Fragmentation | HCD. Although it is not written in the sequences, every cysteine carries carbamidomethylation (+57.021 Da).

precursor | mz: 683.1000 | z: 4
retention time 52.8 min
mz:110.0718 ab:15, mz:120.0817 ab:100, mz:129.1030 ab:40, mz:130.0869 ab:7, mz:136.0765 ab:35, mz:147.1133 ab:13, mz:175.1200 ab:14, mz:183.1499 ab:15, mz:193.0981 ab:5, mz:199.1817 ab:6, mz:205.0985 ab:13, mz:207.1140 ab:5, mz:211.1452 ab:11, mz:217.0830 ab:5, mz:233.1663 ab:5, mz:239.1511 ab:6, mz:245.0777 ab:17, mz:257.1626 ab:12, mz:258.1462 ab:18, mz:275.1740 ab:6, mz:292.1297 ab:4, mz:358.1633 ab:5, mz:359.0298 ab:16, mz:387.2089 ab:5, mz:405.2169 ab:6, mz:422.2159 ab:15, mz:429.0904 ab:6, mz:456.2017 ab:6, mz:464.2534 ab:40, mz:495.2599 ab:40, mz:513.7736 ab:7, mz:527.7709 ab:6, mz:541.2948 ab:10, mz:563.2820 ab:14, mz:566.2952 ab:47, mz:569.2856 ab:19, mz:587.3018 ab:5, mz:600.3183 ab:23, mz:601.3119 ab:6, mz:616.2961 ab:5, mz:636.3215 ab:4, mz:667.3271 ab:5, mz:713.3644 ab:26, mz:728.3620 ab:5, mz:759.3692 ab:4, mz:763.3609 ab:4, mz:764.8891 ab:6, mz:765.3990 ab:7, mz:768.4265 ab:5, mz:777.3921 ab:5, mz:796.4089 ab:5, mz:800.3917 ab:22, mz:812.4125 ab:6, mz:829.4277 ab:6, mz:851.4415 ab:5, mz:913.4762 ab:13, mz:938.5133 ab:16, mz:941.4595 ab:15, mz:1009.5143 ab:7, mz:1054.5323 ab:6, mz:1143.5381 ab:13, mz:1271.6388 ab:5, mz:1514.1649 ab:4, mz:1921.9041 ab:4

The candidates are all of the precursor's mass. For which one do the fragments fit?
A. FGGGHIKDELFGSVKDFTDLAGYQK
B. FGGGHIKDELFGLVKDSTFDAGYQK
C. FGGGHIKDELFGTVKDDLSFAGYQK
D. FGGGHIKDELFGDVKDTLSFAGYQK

Candidate C, FGGGHIKDELFGTVKDDLSFAGYQK.

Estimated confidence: high, 99%
Ions assigned:
147.11	y1+
275.17	y2+
495.26	y4+
566.30	y5+
713.36	y6+
800.39	y7+
913.48	y8+
1143.54	y10+
1271.64	y11+
636.32	y11++
764.89	y14++
205.10	b2+
456.20	b5+
569.29	b6+
812.41	b8+
941.46	b9+
1054.53	b10+
527.77	b10++
601.31	b11++
851.44	b16++
129.10	y1-H2O+
130.09	y1-NH3+
257.16	y2-H2O+
258.15	y2-NH3+
829.43	y15-H2O++
541.29	a6+
217.08	internal-DE-CO
245.08	internal-DE
292.13	internal-YQ
358.16	internal-DEL
405.22	internal-FGTV
110.07	Imm-H
120.08	Imm-F
136.08	Imm-Y